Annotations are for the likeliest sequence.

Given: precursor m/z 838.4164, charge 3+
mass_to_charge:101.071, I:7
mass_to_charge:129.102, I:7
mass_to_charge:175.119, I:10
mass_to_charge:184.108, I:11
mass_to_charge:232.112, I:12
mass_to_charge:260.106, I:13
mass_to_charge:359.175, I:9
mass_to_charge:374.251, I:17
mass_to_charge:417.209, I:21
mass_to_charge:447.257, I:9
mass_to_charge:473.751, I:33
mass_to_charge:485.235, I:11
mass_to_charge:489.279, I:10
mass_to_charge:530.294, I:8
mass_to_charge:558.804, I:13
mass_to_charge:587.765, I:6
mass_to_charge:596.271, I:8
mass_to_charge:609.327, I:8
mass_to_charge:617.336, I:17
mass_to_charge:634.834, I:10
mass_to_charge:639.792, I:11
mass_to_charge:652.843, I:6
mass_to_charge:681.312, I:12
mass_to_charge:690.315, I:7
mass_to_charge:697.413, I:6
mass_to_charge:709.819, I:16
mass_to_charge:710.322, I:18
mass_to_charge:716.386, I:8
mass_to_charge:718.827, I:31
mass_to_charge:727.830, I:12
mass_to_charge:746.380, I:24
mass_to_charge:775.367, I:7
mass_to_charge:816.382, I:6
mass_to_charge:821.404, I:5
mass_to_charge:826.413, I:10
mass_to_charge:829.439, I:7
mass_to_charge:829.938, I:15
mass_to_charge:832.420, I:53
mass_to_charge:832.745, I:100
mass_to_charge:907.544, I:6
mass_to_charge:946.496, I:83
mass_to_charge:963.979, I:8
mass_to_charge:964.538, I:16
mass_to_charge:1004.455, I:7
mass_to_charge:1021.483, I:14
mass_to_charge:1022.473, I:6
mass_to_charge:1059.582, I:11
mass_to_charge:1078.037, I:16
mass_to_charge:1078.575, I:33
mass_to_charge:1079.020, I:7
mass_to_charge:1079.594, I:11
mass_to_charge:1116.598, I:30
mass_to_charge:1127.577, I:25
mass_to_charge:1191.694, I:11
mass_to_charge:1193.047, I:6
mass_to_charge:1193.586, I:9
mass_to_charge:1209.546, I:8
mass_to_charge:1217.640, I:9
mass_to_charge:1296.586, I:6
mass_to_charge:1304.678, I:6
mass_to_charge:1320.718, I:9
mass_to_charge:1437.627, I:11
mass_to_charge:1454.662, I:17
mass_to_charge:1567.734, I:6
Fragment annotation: 175.119 = y1 +R, 374.251 = y3 +KA, 489.279 = y4 +D, 617.336 = y5 +Q, 746.380 = y6 +E, 417.209 = y7 2+ +S, 946.496 = y8 +L, 473.751 = y8 2+, 1059.582 = y9 +I, 530.294 = y9 2+, 1116.598 = y10 +G, 558.804 = y10 2+, 1217.640 = y11 +T, 609.327 = y11 2+, 1304.678 = y12 +S, 652.843 = y12 2+, 963.979 = y17 2+, 1078.037 = y19 2+ +LD, 1127.577 = y20 2+ +V, 260.106 = b2 +QM, 359.175 = b3 +V, 1021.483 = b8, 1209.546 = b10 +ST, 1296.586 = b11 +S, 1454.662 = b13 +TG, 727.830 = b13 2+, 1567.734 = b14 +I, 816.382 = y7-NH3, 1004.455 = b8-NH3, 596.271 = b10-H2O 2+, 639.792 = b11-H2O 2+, 690.315 = b12-H2O 2+, 1437.627 = b13-NH3, 718.827 = b13-H2O 2+, 775.367 = b14-H2O 2+, 101.071 = a1, 232.112 = a2, 832.420 = p-H2O 3+, 832.745 = p-NH3 3+
Candidate sequences: {"QMVLDRYDSTSTGILSEQDKAR": 0.99}
Molecular formula: C104H173N31O39S; Intensity explained: 73%; Bonds covered: 15 of 21; Stretches of unproven order: Q1-M2, L4-D5, R6-D8, S9-T10, K20-A21

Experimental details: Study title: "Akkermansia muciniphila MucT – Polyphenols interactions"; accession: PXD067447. This one is from Akkermansia muciniphila ATCC BAA-835. The proteins underwent trypsin digestion. Precursors were fragmented using HCD; instrument: Orbitrap Exploris 480.